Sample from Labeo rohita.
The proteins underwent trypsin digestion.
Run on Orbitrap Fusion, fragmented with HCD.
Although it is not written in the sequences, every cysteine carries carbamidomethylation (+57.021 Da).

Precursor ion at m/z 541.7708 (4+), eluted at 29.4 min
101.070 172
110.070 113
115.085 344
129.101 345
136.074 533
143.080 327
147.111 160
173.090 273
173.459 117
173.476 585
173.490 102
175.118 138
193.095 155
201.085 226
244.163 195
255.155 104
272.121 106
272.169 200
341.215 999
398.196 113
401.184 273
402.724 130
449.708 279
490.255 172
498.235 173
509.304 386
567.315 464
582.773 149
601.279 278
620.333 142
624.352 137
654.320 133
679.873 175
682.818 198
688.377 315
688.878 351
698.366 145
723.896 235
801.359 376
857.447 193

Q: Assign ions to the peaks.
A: 147.111: y1 +K, 244.163: y2 +P, 341.215: y3 +P, 509.304: y5 +PA, 255.155: y5 2+, 857.447: y8 +GYQ, 201.085: b2 +AE, 801.359: b8, 401.184: b8 2+, 449.708: b9 2+ +P, 498.235: b10 2+ +P, 682.818: b14 2+, 129.101: y1-H2O, 620.333: y6-NH3, 173.090: a2, 115.085: int(AA-CO), 143.080: int(AA), 601.279: int(PSHHAA), 101.070: imm(Q), 110.070: imm(H), 136.074: imm(Y)

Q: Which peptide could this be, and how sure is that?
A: AEPSHHAAPPPSQGYQPAPPK, probability 99%